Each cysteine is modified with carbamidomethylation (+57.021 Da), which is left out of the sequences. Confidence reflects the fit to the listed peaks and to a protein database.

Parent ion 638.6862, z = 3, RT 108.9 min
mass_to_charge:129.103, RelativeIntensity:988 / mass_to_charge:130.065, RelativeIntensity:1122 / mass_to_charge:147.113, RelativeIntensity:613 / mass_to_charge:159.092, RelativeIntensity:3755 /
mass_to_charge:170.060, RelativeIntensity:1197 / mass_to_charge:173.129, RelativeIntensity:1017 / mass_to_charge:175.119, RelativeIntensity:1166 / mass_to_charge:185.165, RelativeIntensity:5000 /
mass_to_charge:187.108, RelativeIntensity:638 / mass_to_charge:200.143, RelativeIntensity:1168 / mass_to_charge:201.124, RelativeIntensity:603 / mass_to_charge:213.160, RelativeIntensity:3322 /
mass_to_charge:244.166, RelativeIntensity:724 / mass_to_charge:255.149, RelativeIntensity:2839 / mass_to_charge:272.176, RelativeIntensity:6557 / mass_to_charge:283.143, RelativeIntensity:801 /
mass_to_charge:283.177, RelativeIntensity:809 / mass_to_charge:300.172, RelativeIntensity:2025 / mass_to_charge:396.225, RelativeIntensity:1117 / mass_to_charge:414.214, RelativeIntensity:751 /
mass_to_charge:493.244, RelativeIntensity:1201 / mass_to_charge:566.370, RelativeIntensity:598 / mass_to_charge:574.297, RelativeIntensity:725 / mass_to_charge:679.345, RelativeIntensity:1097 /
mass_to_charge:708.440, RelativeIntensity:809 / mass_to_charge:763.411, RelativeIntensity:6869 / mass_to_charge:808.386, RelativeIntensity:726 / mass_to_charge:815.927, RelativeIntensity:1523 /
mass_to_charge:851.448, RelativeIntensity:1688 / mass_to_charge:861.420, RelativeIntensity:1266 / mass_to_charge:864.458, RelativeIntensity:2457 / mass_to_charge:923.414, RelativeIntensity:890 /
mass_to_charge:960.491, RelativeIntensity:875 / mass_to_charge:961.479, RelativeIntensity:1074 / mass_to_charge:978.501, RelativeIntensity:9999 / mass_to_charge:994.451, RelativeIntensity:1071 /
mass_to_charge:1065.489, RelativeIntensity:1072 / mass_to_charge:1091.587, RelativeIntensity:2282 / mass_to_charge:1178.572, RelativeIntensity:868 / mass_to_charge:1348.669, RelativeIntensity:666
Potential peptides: {"IVAPGKGILAADESVGSMAK": "99%"}
Mods: none | Formula: C83H144N22O27S | Precursor error: +4.0 ppm | Matched intensity: 32% | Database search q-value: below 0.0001 | From protein: Fructose-bisphosphate aldolase C (ALDOC, P09972) | Organism: Homo sapiens | Observed mass: 1913.037 Da | Residues whose order the peaks leave open: I1-V2, P4-K6, G7-I8, S14-V15, G16-A19
Peak annotations:
185.165	a2
213.160	b2
851.448	y18++
815.927	y17++
493.244	y5
679.345	y7
1065.489	y11
994.451	y10
129.103	y1-H2O
923.414	y9
1178.572	y12
283.177	PGK internal
808.386	y8
574.297	y6-H2O
1348.669	y14
147.113	y1
201.124	y2-NH3
566.370	b6
Looks chimeric with: WLNTPNTYLR, charge 2, m/z 639.34; its peaks: y1 175.119, b2 300.172, b3 414.214, y6 763.411, y7 864.458, y8 978.501, y9 1091.587

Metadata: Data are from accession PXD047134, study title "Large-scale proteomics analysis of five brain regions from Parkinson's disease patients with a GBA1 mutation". The biological source of the sample is Homo sapiens. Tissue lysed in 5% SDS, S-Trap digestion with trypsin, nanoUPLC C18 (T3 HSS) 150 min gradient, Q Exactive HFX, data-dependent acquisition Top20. Conditions of this sample: material: brain tissue; clinical group: idiopathic Parkinson's disease. Proteins were proteolysed with trypsin. Fragmentation method: HCD.